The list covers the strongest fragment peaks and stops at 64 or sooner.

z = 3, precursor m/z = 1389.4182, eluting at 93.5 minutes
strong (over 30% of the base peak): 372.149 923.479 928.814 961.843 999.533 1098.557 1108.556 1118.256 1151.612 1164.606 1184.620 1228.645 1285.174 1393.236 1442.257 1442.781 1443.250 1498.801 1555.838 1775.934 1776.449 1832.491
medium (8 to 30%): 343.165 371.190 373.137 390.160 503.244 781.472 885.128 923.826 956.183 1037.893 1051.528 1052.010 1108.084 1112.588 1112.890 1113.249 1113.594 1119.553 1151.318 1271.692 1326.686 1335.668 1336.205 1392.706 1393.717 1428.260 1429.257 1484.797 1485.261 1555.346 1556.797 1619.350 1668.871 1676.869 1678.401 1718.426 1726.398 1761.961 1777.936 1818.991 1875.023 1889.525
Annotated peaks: 390.160 = y3 +QEN | 503.244 = y4 +I | 1098.557 = b10 | 1051.528 = b18^2+ | 1108.084 = b19^2+ +L | 1164.606 = b20^2+ +L | 1228.645 = b21^2+ +Q | 1285.174 = b22^2+ +L | 1392.706 = b24^2+ +TN | 1442.257 = b25^2+ +V | 1498.801 = b26^2+ +L | 1555.346 = b27^2+ +L | 1619.350 = b28^2+ +Q | 1676.869 = b29^2+ +D | 1726.398 = b30^2+ +V | 1775.934 = b31^2+ +V | 1832.491 = b32^2+ +I | 372.149 = y3-18 | 373.137 = y3-17 | 1326.686 = b23-18^2+ | 371.190 = internal-QEL | 1555.838 = b27^2+ iso1 | 1776.449 = b31^2+ iso1
Peptide: DARPLGYPLDRPIHNEQELLQLTNVLLQDVVIIQEN
Posterior probability: 0.90
Modifications: none | Error: +3.7 ppm | Intensity explained: 44% | Observed mass: 4165.233 Da | Order not shown by the fragments: D1-D10, R11-E18, T23-N24, Q34-N36

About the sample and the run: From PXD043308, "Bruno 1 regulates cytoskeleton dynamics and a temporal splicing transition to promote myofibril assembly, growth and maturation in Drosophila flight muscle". organism=Drosophila melanogaster. Experimental condition: material: flight muscle. The protein sample was treated with trypsin for digestion. Fragmentation: HCD; instrument: Q Exactive HF.